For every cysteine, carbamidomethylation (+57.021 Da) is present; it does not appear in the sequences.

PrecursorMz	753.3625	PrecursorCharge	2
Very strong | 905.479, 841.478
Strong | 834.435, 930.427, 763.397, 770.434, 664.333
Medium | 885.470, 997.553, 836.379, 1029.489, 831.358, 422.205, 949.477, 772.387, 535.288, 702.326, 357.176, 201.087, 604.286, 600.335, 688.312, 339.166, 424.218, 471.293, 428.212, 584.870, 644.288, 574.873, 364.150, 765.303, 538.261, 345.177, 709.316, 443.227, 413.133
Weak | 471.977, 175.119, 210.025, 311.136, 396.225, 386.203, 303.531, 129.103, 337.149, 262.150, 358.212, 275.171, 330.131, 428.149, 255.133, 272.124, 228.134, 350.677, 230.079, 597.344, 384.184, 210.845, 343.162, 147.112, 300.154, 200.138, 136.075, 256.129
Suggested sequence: AEEDGVAAVEIM(ox)AGK, 0.99
Chemical formula: C62H104N16O25S | Precursor error: +1.7 ppm | Matched intensity: 51% | Backbone bonds with an ion: 10 of 14 | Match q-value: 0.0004 | Protein: Dihydrolipoyl dehydrogenase (CHLRE_18g749847v5, A8J1T4) | Location: 359-373 | Protein's organism: Chlamydomonas reinhardtii | Observed mass: 1504.710 Da | Order not fixed by the main ion series: A1-E2, D4-V6, A13-G14
Peak labels: y1-H2O = 129.103; y1 = 147.112; b2 = 201.087; internal-GVA = 228.134; internal-DGV = 272.124; y3 = 275.171; internal-AVE = 300.154; b3 = 330.131; internal-DGVA = 343.162; y4 = 422.205; y5-CH4SO = 471.293; y5 = 535.288; y6-CH4SO = 600.335; y6 = 664.333; y7 = 763.397; y8-CH4SO = 770.434; y8 = 834.435; y9-CH4SO = 841.478; y9 = 905.479

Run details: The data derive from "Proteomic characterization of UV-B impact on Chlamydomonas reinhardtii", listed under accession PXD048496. Sample from Chlamydomonas reinhardtii. Protease for the digest: trypsin. Acquisition instrument: Q Exactive HF.